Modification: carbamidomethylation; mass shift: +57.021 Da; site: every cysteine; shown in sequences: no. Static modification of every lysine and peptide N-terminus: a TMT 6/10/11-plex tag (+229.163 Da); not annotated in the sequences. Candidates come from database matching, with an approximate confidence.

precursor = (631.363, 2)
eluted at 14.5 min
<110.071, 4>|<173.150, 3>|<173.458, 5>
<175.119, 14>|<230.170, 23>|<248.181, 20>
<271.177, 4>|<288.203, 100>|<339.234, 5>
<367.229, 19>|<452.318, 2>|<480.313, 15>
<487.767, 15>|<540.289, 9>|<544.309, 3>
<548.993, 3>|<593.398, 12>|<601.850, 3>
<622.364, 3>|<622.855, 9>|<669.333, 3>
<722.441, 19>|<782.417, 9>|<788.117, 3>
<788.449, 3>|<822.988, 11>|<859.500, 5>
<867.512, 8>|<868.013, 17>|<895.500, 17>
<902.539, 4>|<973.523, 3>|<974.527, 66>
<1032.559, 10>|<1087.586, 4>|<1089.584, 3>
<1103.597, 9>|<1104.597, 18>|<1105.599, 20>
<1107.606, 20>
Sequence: HLLEHDLR
Confidence in the match: near certain
Mods: only the fixed ones; Theoretical neutral mass: 1260.7142 Da; Matched intensity: 68%; Bonds covered: 7 of 7; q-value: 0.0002; Source protein: Actin-like protein 9 (ACTL9, Q8TC94); Residues: 131-138; Precursor neutral mass: 1260.711 Da; Order taken from the database: none
Peak annotations: 175.12 (y1) | 288.20 (y2) | 540.29 (y4) | 669.33 (y5) | 782.42 (y6) | 895.50 (y7) | 367.23 (b1) | 480.31 (b2) | 593.40 (b3) | 722.44 (b4) | 859.50 (b5) | 974.53 (b6) | 487.77 (b6++) | 544.31 (b7++) | 271.18 (y2-NH3) | 339.23 (a1) | 452.32 (a2) | 622.36 (precursor-H2O++) | 622.86 (precursor-NH3++) | 110.07 (immonium H) | 230.17 (cleaved tag)

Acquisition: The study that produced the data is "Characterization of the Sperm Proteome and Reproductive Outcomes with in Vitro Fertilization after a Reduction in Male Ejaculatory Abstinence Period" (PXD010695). Species of origin: Homo sapiens. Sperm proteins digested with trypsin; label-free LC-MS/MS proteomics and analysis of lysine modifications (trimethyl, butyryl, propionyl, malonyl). Recorded for this sample: material: sperm from semen; clinical group: normal. Protein cleavage by trypsin. Acquired on Orbitrap Fusion with HCD.